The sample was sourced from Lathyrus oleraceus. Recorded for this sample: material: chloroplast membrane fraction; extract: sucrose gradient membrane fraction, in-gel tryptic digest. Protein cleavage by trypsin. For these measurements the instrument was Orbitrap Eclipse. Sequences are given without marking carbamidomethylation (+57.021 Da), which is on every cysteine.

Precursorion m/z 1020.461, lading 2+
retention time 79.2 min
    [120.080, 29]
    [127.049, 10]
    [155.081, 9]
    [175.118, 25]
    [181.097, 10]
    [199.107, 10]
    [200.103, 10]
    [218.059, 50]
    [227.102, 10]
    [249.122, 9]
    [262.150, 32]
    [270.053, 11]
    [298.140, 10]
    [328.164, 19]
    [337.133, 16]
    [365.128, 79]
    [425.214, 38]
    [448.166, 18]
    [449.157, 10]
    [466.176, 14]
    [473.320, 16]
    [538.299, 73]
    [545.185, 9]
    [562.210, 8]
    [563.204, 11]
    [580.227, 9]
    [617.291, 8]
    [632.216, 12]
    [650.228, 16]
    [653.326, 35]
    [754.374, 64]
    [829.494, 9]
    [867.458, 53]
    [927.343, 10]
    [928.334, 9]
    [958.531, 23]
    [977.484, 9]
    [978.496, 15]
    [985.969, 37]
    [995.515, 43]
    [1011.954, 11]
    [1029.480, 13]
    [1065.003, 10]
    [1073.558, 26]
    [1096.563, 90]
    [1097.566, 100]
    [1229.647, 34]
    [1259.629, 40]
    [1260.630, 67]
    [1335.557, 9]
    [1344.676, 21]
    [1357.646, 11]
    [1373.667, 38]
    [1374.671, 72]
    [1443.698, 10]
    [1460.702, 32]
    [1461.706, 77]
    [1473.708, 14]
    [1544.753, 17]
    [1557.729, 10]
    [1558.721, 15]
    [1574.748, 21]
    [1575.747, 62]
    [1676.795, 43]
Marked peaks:
ion	m/z
y1 +R	175.12
y2 +S	262.15
y3 +Y	425.21
y4 +L	538.30
y5 +D	653.33
y6 +T	754.37
y7 +L	867.46
y8 +Q	995.52
y9 +T	1096.56
y10 +Y	1259.63
y11 +N	1373.67
y12 +S	1460.70
y13 +N	1574.75
b2 +CG	218.06
b3 +F	365.13
b4 +T	466.18
y8-NH3	978.50
y13-NH3	1557.73
b4-H2O	448.17
b5-H2O	562.21
b6-NH3	650.23
a3	337.13
parent-NH3 2+	1011.95
int(FT)	249.12
Imm-F	120.08
y9 isotope	1097.57
y13-NH3 isotope	1558.72
Shortlist: {"CGFTNSNYTQLTDLYSR": 0.99}
Elemental formula: C87H130N24O31S; Calculated monoisotopic mass: 2038.9055 Da; Intensity explained: 56%; Cleavages seen: 15 of 16